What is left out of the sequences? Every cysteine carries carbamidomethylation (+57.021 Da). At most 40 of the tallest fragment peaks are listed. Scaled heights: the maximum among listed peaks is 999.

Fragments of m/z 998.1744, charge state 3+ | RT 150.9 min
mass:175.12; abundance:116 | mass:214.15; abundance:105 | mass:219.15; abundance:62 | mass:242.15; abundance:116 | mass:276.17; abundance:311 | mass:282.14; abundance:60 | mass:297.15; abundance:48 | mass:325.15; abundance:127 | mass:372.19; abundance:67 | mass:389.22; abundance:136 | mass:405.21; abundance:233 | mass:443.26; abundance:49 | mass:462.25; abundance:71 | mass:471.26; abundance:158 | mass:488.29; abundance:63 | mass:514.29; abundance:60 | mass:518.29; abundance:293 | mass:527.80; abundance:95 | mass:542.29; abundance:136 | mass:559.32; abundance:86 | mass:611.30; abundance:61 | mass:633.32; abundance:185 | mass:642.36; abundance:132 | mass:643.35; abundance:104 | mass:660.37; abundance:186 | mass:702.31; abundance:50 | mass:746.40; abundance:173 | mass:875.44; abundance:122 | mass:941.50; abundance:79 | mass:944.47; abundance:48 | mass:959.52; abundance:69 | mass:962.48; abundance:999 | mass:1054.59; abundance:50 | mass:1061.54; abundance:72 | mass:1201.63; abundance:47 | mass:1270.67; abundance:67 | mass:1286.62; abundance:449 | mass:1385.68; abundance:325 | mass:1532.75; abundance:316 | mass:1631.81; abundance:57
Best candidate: QLFVATPTTIECVFVD[-18.0106]AGVSEIDIETR
Match confidence: very likely
Elemental formula: C133H210N32O44S
Precursor mass error: +3.8 ppm
Share of listed intensity explained: 87%
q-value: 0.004
Observed mass: 2991.501 Da
Fragment annotation:
y1: 175.12
y2: 276.17
y3: 405.21
y4: 518.29
y5: 633.32
y6: 746.40
y7: 875.44
y8: 962.48
y9: 1061.54
y12: 1286.62
y13: 1385.68
y14: 1532.75
y15: 1631.81
b2: 242.15
b3: 389.22
b4: 488.29
b5: 559.32
b6: 660.37
b9: 959.52
y8-H2O: 944.47
b3-NH3: 372.19
b4-NH3: 471.26
b6-H2O: 642.36
b6-NH3: 643.35
b9-H2O: 941.50
b10-H2O: 1054.59
a2: 214.15
int VD[-18.0106]AG: 325.15
int PTTIEC: 702.31

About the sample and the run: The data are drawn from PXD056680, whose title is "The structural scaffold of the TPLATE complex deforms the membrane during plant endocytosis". Source species: Arabidopsis thaliana. Digestion was done with trypsin.